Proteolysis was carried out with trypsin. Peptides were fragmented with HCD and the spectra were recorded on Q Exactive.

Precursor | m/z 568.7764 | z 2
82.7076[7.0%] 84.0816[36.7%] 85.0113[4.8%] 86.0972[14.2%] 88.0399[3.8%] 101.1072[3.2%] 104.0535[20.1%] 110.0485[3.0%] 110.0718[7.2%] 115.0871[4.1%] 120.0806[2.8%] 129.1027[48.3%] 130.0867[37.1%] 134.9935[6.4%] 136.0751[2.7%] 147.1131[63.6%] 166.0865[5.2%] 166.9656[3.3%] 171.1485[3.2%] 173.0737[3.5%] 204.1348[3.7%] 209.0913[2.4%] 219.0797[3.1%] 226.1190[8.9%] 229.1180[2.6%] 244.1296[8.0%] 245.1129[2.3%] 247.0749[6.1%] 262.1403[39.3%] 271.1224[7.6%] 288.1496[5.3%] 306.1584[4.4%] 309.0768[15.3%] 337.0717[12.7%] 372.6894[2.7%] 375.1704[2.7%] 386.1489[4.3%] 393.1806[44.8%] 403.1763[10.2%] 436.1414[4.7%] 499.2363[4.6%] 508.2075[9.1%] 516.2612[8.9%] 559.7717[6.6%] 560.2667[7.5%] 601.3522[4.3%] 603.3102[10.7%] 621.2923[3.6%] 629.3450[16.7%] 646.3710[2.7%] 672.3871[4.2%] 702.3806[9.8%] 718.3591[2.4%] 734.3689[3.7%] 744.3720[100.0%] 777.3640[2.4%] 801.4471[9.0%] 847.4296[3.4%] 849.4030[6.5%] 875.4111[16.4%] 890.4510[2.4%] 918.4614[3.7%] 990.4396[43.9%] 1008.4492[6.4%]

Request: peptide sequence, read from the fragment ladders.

The 2+ precursor ion, m/z 568.7764, has neutral mass 1135.538 Da.

y ladder, read from the C-terminal end, beginning with water plus a proton (19.018):
y1 147.1131: +128.0953 = K
y2 262.1403: +115.0272 = D
y3 393.1806: +131.0403 = M
y4 508.2075: +115.0269 = a mass that would fit D
y5 621.2923: +113.0848 = L/I
y7 849.4030: +228.1107 = perhaps D + L/I, or E + V, or M + P (order unknown)
Spacing between the final y ion and MH+: 287.14 = perhaps M + R, or T + W (order unknown)

Here is the b series, read from the N-terminus and starting from a proton (1.007):
b2 288.1496: +287.1423 = perhaps M + R, or T + W (order unknown)
b3 403.1763: +115.0267 = D
b4 516.2612: +113.0849 = L/I
b5 629.3450: +113.0838 = L/I
b6 744.3720: +115.0270 = a mass that would fit D
b7 875.4111: +131.0391 = M
b8 990.4396: +115.0285 = D
Spacing between the final b ion and MH+ minus water: 128.10 = K

Reading, N- to C-terminus: [287.1423]DLL[115.0270]MDK (unresolved stretches are given as masses). L stands for leucine or isoleucine, which have the same mass.

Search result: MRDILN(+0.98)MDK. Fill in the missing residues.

287.1423: MR, 287.142 by calculation
115.0270: N(+0.98), 115.027 by calculation
Its calculated mass is 1135.537 Da, and the precursor gives 1135.538.

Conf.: 0.99
Fragment ions: 84.0816: immonium K-NH3, 86.0972: immonium L/I, 88.0399: immonium D, 101.1072: immonium K, 104.0535: immonium M, 129.1027: y1-H2O, 130.0867: y1-NH3, 147.1131: y1, 219.0797: N(+0.98)M-CO internal, 229.1180: DI internal, 244.1296: y2-H2O, 245.1129: y2-NH3, 247.0749: N(+0.98)M internal, 262.1403: y2, 271.1224: b2-NH3, 288.1496: b2, 372.6894: b6²⁺, 375.1704: y3-H2O, 386.1489: b3-NH3, 393.1806: y3, 403.1763: b3, 499.2363: b4-NH3, 508.2075: y4, 516.2612: b4, 559.7717: precursor-H2O²⁺, 560.2667: precursor-NH3²⁺, 601.3522: a5, 621.2923: y5, 629.3450: b5, 744.3720: b6, 849.4030: y7, 875.4111: b7, 990.4396: b8